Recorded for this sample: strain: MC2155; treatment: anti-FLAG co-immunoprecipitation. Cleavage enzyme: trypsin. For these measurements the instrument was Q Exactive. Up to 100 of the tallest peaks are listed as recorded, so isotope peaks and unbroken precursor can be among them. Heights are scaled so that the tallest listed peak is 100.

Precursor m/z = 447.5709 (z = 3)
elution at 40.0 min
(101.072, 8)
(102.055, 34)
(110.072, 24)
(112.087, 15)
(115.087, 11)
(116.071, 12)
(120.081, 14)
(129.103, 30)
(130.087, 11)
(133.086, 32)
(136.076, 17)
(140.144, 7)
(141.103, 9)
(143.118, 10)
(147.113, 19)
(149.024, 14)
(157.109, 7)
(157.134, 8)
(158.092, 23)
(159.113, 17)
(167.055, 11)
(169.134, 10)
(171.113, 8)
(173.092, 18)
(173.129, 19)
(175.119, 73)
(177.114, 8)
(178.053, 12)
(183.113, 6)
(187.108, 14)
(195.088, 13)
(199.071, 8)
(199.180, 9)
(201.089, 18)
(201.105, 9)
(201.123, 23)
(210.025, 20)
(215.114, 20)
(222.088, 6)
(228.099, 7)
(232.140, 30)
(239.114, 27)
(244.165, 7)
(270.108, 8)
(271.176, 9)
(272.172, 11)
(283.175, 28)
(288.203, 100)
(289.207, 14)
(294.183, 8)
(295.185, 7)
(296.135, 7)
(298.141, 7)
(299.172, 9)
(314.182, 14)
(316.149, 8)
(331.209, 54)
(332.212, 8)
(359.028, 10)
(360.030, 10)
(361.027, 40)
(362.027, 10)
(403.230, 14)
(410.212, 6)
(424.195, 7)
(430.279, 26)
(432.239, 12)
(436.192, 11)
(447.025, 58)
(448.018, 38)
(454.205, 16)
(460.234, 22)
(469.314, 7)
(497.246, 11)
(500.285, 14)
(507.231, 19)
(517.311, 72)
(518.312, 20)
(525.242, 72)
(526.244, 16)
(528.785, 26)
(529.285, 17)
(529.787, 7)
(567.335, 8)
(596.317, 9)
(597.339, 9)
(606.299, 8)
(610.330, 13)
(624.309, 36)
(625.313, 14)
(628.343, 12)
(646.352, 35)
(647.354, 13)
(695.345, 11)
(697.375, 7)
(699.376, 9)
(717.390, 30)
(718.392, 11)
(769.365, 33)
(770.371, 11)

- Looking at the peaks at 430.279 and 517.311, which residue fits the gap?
  The distance between the peaks is 87.032, which fits the residue mass of serine (S), 87.032.

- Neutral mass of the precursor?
  Result 1339.691 Da; calc: (m/z − 1.00728) × 3.

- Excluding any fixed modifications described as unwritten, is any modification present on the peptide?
  Modifications to report: none.

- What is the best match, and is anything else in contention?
  THGSAAVAESVVGR - 0.99

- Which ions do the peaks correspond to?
  175.12 y1, 525.24 b6, 517.31 y5, 331.21 y3, 624.31 b7, 646.35 y6, 102.06 Imm-E, 232.14 y2, 717.39 y7, 239.11 b2, 430.28 y4, 110.07 Imm-H, 158.09 y1-NH3, 215.11 y2-NH3, 518.31 y5 isotope, 507.23 b6-H2O, 526.24 b6 isotope, 454.21 b5, 112.09 Imm-R-NH3, 314.18 y3-NH3, 500.29 y5-NH3, 625.31 b7 isotope, 647.35 y6 isotope, 628.34 y6-H2O, 695.35 b8, 718.39 y7 isotope, 497.25 a6, 436.19 b5-H2O, 596.32 a7, 699.38 y7-H2O, 332.21 y3 isotope, 606.30 b7-H2O, 316.15 internal ESV, 157.11 y1-H2O, 298.14 internal ESV-H2O, 296.14 b3

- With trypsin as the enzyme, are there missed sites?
  Missed cleavages: none.